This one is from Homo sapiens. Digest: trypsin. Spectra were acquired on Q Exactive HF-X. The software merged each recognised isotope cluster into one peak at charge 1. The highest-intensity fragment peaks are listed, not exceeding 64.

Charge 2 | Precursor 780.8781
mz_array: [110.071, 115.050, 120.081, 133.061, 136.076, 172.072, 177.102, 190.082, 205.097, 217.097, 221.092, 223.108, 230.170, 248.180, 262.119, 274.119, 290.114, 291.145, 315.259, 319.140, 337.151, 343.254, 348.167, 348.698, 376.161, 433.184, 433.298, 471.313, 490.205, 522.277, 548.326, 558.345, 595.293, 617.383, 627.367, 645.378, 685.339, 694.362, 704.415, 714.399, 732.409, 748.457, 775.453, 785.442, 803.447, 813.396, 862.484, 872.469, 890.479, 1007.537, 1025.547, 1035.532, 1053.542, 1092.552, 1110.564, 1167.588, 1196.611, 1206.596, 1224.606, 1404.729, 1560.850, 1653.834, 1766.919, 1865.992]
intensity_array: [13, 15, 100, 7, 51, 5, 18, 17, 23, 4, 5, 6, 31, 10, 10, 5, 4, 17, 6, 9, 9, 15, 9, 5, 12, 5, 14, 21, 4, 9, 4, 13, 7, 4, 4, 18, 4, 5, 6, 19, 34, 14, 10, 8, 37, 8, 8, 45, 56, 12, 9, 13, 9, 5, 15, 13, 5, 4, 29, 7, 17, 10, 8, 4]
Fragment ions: 120.081 (F immonium) | 890.479 (b7) | 136.076 (Y immonium) | 872.469 (b7-H2O) | 803.447 (b6) | 732.409 (b5) | 230.170 (whole tag) | 1224.606 (b11) | 205.097 (GF internal) | 471.313 (b2) | 714.399 (b5-H2O) | 177.102 (GF-CO internal) | 645.378 (b4) | 190.082 (y3) | 115.050 (y2-H2O) | 1110.564 (b9) | 343.254 (b1) | 558.345 (b3) | 1167.588 (b10) | 1035.532 (b8-H2O) | 775.453 (a6) | 262.119 (GGF internal) | 319.140 (y4-H2O) | 1025.547 (a8) | 337.151 (y4) | 1053.542 (b8) | 785.442 (b6-H2O) | 862.484 (a7) | 133.061 (y2) | 704.415 (a5) | 315.259 (a1) | 1196.611 (a11) | 221.092 (YG internal) | 172.072 (y3-H2O) | 1092.552 (b9-H2O) | 627.367 (b4-H2O) | 1206.596 (b11-H2O) | 617.383 (a4)
Possible sequences:
1. [TMT6plex]-LQSSSASYGGGFGGG	99%
Modifications: a TMT 6/10/11-plex tag on the N-terminus
Formula: C64[13C]4H102N17[15N]O24
Order not shown by the fragments: none